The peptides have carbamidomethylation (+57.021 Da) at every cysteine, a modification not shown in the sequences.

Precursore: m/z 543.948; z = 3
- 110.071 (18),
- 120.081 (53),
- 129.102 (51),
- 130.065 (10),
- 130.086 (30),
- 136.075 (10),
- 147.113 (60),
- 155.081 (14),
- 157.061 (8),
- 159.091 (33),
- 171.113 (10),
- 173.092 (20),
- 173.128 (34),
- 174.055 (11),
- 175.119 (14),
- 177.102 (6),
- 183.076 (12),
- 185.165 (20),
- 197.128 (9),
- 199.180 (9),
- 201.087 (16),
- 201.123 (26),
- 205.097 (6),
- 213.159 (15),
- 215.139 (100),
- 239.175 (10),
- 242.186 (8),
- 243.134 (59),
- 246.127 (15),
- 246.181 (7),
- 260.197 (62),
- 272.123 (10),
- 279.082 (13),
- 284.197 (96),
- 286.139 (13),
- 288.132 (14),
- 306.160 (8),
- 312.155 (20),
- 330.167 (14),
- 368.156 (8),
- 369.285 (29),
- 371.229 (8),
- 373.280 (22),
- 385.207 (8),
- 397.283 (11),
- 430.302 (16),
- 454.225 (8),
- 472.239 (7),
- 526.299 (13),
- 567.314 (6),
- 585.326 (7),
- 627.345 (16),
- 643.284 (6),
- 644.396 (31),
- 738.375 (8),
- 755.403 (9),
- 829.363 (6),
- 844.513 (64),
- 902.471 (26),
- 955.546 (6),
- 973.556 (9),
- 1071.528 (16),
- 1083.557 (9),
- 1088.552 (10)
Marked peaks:
mz,ion
110.07,imm. H
120.08,imm. F
129.10,y1-H2O
130.09,y1-NH3
147.11,y1
159.09,imm. W
173.09,a2
183.08,b2-H2O
201.09,b2
242.19,y2-H2O
260.20,y2
284.20,int AVL
368.16,int THE
371.23,y3-H2O
526.30,y4
627.35,y5
738.38,y6-NH3
755.40,y6
902.47,y7
1071.53,y8-NH3
1088.55,y8
Proposed peptide: EAVLEWFQTHELK, almost certain, 99%
Chemical formula: C76H112N18O22
Theoretical neutral mass: 1628.8199 Da
Cleavages seen: 8 of 12
Observed mass: 1628.822 Da
Order not fixed by the main ion series: E1-A2, V3-E5, H10-E11

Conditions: The study's record names Spodoptera frugiperda and Trichoplusia ni. Experimental condition: strain: Sf21; material: cells; extract: tryptic peptides, high pH reversed-phase prefractionated; method: MaxQuant Andromeda peak list, HCD FTMS. Peptides were generated by digestion with trypsin. Where isotope peaks gave a fragment's charge, it was converted to its singly charged m/z.